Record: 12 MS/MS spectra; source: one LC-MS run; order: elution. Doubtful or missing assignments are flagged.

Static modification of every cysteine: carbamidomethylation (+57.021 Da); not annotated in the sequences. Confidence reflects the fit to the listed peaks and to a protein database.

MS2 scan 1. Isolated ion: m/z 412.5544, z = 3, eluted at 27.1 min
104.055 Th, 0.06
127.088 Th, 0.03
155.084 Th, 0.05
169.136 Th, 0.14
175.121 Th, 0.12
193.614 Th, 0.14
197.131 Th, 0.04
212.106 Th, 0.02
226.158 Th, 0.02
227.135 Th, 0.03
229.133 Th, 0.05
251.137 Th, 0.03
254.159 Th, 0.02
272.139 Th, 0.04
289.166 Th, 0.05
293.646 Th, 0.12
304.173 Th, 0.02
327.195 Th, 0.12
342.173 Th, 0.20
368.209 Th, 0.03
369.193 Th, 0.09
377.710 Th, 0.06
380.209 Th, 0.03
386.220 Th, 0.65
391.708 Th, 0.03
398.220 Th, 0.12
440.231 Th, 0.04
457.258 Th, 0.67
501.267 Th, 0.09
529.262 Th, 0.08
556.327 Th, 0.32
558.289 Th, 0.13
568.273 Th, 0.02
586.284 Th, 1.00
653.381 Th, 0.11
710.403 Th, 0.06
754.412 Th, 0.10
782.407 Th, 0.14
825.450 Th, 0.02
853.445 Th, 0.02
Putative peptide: VTSEADATWKK (confidence 0.60); else something else (confidence 0.40)
Fragment ions: no ion series assigned

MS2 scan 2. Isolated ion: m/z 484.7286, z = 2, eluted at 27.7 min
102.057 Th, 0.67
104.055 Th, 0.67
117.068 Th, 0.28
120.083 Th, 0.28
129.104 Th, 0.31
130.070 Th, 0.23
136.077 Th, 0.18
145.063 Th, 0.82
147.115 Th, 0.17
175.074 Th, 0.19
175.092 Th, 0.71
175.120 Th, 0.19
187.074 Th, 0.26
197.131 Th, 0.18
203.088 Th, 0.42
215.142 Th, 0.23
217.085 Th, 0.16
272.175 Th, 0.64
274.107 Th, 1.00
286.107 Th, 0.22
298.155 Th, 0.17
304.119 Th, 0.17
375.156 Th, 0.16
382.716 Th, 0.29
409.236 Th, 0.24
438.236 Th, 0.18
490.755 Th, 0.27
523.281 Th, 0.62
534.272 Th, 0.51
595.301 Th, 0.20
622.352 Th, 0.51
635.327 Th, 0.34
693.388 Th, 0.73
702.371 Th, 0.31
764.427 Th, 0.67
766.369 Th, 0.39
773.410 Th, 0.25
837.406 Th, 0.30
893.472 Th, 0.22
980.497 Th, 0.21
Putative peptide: MAMNQM[+15.9949]VK (confidence 0.98)
Modifications: oxidation on M6
Precursor mass error: +14.1 ppm
From protein: Signal recognition particle protein (ffh, A0A2R8A0P3)
Order not fixed by the main ion series: N4-V7
Fragment ions: 147.115 y1, 635.327 y5, 766.369 y6, 837.406 y7, 203.088 b2, 129.104 y1-H2O, 702.371 y6-CH4SO, 773.410 y7-CH4SO, 175.092 a2, 104.055 immonium M
Probable co-eluting peptide: SGEISSEAAVNHPR/3 at m/z 485.25, with 145.063 b2, 175.120 y1, 272.175 y2, 274.107 b3, 409.236 y3, 523.281 y4, 622.352 y5, 693.388 y6, 764.427 y7, 893.472 y8, 980.497 y9

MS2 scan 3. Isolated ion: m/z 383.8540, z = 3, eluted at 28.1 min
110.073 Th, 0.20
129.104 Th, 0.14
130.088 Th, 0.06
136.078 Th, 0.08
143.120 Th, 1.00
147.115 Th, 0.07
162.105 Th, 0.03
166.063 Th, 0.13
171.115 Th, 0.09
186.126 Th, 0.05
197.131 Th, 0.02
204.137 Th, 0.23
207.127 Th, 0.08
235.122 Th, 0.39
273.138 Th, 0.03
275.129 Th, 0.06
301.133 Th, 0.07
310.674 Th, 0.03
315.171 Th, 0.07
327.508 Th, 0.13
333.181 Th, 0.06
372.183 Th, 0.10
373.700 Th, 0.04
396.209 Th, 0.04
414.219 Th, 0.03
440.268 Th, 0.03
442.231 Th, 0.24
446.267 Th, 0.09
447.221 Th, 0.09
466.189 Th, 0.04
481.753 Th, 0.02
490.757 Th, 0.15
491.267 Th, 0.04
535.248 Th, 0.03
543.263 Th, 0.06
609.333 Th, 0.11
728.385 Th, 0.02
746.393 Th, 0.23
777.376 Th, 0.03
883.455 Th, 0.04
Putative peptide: EQHNPSYFK (confidence 0.60); else something else (confidence 0.40)
Fragment ions: 147.115 y1, 130.088 y1-NH3, 110.073 immonium H, 136.078 immonium Y

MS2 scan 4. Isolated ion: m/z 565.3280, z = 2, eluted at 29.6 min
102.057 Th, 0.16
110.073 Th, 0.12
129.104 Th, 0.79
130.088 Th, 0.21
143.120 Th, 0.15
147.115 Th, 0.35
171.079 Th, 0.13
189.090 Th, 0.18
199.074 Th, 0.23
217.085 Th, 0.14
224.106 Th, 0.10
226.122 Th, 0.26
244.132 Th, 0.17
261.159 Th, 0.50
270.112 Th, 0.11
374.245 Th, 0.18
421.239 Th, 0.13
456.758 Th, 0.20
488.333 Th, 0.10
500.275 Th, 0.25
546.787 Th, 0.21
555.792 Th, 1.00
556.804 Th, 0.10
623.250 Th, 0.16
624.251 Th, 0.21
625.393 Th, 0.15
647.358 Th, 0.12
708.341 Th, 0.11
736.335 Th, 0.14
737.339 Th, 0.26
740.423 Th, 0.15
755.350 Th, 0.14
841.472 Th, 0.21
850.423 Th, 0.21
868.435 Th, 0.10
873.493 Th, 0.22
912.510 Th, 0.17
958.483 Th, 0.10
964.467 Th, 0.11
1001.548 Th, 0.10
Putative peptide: KQTAELGLNR (confidence 0.90)
Modifications: none
Precursor mass error: +14.4 ppm
From protein: Peptidoglycan glycosyltransferase (CKN69_10375, A0A7Z8CZ41)
Order not fixed by the main ion series: T3-L8, N9-R10
Fragment ions: 873.493 y8, 1001.548 y9, 841.472 b8, 421.239 b8²⁺, 556.804 prec-NH3²⁺

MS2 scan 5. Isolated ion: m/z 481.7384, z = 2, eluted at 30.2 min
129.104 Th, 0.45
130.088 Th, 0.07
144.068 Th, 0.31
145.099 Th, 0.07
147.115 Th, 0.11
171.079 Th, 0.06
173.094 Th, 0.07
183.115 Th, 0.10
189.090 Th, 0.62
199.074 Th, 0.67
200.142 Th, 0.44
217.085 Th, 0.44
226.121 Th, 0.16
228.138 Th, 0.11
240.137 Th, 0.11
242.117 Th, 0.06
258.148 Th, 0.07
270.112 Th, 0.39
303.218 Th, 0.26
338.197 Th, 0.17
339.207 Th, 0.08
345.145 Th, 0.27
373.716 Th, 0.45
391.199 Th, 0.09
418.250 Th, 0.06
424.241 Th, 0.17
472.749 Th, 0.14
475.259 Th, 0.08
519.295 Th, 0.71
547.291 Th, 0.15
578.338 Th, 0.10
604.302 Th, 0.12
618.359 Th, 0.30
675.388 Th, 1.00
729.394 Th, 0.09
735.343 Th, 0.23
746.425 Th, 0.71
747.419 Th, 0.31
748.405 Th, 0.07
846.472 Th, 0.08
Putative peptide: NLMEAEQK (confidence 0.90)
Modifications: none
Precursor mass error: +8.7 ppm
Order not fixed by the main ion series: N1-L2, A5-Q7
Fragment ions: 147.115 y1, 475.259 y4, 604.302 y5, 735.343 y6, 228.138 b2, 129.104 y1-H2O, 130.088 y1-NH3, 258.148 y2-NH3, 200.142 a2

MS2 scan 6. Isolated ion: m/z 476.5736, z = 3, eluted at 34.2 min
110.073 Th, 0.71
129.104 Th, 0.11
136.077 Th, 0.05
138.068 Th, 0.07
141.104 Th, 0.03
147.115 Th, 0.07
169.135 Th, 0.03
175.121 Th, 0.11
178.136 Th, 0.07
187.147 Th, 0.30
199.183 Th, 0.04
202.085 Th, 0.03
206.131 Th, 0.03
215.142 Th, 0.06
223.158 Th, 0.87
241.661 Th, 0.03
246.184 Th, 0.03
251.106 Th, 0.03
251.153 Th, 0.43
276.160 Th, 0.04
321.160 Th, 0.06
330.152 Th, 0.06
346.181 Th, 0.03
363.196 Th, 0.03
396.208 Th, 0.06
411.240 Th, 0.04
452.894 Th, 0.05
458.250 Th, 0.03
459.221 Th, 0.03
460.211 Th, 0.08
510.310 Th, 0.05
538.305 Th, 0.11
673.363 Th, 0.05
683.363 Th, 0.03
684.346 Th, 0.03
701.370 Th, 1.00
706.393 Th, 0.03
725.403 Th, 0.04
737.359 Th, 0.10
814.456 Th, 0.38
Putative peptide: APTIEEIDHQM[+15.9949]K (confidence 0.60); else something else (confidence 0.40)
Fragment ions: 147.115 y1, 129.104 y1-H2O, 141.104 a2, 110.073 immonium H

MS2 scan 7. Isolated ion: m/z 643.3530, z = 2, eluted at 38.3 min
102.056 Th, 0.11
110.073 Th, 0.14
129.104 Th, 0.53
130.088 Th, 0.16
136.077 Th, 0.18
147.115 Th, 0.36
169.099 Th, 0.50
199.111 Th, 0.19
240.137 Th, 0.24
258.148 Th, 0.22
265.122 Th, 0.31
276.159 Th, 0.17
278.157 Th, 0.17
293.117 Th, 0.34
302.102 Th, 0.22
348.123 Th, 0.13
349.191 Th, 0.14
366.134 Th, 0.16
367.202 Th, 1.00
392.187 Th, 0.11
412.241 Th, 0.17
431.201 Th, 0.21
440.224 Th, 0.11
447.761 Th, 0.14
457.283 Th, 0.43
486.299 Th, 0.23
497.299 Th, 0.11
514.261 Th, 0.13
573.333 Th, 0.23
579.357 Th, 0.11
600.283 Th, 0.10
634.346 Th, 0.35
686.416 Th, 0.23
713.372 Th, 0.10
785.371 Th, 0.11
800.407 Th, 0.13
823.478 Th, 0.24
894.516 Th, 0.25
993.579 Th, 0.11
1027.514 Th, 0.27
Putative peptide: EYVAHLSPIEK (confidence 0.99)
Modifications: none
Precursor mass error: +15.6 ppm
From protein: Mga helix-turn-helix domain-containing protein (CKN69_06380, A0A2R8A2X8)
Order not fixed by the main ion series: E1-Y2, P8-I9
Fragment ions: 147.115 y1, 276.159 y2, 486.299 y4, 573.333 y5, 686.416 y6, 823.478 y7, 412.241 y7²⁺, 894.516 y8, 447.761 y8²⁺, 993.579 y9, 497.299 y9²⁺, 293.117 b2, 392.187 b3, 600.283 b5, 713.372 b6, 800.407 b7, 129.104 y1-H2O, 130.088 y1-NH3, 258.148 y2-H2O, 440.224 b8-H2O²⁺, 102.056 a1, 265.122 a2, 634.346 prec-H2O²⁺, 110.073 immonium H, 136.077 immonium Y

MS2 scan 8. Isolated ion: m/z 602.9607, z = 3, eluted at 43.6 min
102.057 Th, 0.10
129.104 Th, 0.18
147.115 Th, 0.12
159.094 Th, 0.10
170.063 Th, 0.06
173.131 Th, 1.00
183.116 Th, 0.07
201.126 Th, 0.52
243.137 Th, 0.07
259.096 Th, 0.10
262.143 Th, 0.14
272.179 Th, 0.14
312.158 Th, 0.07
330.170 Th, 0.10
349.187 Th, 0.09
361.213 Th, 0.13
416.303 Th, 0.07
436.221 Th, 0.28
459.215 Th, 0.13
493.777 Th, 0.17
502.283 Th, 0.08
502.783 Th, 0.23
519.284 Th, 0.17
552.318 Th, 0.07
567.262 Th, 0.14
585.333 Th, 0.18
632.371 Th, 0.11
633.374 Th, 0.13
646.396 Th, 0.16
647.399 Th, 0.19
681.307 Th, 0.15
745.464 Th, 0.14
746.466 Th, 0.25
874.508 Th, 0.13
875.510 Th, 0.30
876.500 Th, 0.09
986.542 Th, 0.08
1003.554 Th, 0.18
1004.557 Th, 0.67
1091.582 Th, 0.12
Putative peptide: WIKPEDLDENMSSSR (confidence 0.90)
Modifications: none
Precursor mass error: +19.3 ppm
From protein: Peptide chain release factor 3 (prfC, A0AAW8RD21)
Order not fixed by the main ion series: W1-E9, S13-R15
Fragment ions: 349.187 y3, 436.221 y4, 567.262 y5, 681.307 y6, 272.179 a2, 159.094 immonium W

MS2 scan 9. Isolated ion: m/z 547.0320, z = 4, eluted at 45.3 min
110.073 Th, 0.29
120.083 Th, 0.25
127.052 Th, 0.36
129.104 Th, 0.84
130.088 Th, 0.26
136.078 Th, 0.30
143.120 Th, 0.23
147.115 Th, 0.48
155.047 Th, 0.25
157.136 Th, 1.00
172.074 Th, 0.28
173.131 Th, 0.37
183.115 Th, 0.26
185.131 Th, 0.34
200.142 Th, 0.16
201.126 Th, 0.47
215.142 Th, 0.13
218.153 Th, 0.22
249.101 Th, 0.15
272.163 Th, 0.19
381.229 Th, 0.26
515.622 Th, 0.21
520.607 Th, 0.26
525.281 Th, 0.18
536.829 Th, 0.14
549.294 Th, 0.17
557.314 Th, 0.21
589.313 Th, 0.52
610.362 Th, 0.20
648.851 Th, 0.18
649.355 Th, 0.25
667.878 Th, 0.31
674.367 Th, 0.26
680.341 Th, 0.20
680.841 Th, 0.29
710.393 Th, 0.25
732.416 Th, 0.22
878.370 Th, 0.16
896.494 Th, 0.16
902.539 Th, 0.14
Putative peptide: GNDEAHTIGLGAM[+15.9949]GLHTYLAK (confidence 0.90)
Modifications: oxidation on M13
Precursor mass error: +16.2 ppm
Order not fixed by the main ion series: G1-N2, D3-I8, G9-L10, G11-A12, M13-L15, H16-L19
Fragment ions: 147.115 y1, 218.153 y2, 732.416 y6, 525.281 y9²⁺, 589.313 y11²⁺, 674.367 y13²⁺, 172.074 b2, 680.341 b20³⁺, 129.104 y1-H2O, 130.088 y1-NH3, 200.142 y2-H2O, 201.126 y2-NH3, 557.314 y11-CH4SO²⁺, 155.047 b2-NH3, 878.370 b9-NH3, 272.163 int. TIG, 110.073 immonium H, 136.078 immonium Y

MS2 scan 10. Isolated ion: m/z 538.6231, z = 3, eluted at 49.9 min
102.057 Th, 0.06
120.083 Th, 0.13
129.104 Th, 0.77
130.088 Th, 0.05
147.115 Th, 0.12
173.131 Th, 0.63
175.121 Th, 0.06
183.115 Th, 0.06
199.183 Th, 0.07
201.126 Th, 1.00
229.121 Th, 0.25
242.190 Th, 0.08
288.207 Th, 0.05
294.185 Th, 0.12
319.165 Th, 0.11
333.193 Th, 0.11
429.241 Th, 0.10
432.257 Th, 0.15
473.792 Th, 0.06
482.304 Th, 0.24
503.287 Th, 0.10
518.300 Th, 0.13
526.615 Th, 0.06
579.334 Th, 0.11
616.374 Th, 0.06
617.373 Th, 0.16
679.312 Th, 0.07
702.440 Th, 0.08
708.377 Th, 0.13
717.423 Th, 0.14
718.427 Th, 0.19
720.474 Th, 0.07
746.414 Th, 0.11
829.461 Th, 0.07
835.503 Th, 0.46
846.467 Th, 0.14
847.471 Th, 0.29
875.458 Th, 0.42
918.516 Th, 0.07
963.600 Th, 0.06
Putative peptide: QESLHTPIEFVTGR (confidence 0.90)
Modifications: none
Precursor mass error: +16.4 ppm
Order not fixed by the main ion series: Q1-T6, P7-I8, F10-V11, T12-G13
Fragment ions: 175.121 y1, 333.193 y3, 579.334 y5, 708.377 y6, 918.516 y8, 679.312 b6-NH3, 102.057 immonium E, 120.083 immonium F
Probable co-eluting peptide: DLETLALGDK/2 at m/z 537.80, with 147.115 y1, 229.121 b2, 319.165 y3, 503.287 y5, 616.374 y6, 717.423 y7, 846.467 y8

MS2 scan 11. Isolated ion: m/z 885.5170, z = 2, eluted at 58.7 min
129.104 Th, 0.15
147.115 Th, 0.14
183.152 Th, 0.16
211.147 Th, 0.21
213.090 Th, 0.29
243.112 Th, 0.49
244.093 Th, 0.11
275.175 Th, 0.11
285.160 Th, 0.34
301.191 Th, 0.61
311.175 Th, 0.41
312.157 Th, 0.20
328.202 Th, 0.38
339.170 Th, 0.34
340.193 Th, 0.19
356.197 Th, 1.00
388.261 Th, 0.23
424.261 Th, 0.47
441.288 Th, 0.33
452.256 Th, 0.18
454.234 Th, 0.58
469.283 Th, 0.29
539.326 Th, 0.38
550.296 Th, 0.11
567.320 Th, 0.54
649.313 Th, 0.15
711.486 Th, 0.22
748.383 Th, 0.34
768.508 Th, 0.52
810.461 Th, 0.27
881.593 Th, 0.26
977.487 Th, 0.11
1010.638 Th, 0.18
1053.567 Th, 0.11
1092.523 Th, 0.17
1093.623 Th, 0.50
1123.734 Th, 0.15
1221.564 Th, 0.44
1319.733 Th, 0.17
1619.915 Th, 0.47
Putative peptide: LDELDKTIAQQLAALK (confidence 0.60); else something else (confidence 0.40)
Fragment ions: 147.115 y1

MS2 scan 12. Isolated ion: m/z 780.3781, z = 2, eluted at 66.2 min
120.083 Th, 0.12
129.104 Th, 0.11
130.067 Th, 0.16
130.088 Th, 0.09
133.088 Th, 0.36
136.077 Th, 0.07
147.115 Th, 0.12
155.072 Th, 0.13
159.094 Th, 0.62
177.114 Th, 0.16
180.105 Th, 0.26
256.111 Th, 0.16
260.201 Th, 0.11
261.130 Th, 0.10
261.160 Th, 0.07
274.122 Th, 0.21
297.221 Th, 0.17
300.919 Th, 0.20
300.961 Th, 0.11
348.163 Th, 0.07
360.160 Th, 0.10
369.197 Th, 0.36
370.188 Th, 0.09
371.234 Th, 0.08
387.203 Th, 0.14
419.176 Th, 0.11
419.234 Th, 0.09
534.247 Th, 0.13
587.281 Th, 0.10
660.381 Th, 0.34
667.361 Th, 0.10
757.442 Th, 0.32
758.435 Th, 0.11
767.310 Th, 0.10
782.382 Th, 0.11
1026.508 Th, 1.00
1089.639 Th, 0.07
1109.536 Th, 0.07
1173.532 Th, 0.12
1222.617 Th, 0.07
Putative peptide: WSLM[+15.9949]PFDFMELK (confidence 0.99)
Modifications: oxidation on M4
Precursor mass error: +13.9 ppm
From protein: Alpha,alpha-phosphotrehalase (treC, A0A7Z8D0K5)
Order not fixed by the main ion series: W1-S2, P5-F6, F8-E10
Fragment ions: 147.115 y1, 260.201 y2, 667.361 y5, 782.382 y6, 1026.508 y8, 1173.532 y9, 587.281 y9²⁺, 274.122 b2, 387.203 b3, 534.247 b4, 129.104 y1-H2O, 130.088 y1-NH3, 371.234 y3-H2O, 256.111 b2-H2O, 369.197 b3-H2O, 261.130 int. LM[+15.9949], 348.163 int. SLM[+15.9949], 360.160 int. PFD, 120.083 immonium F, 159.094 immonium W

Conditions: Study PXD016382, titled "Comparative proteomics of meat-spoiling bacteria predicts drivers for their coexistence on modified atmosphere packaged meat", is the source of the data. Recorded for this sample: material: bacterial cells; medium: meat simulation medium; time: exponential growth phase. Protease used: trypsin. Acquisition: HCD on Q Exactive HF-X.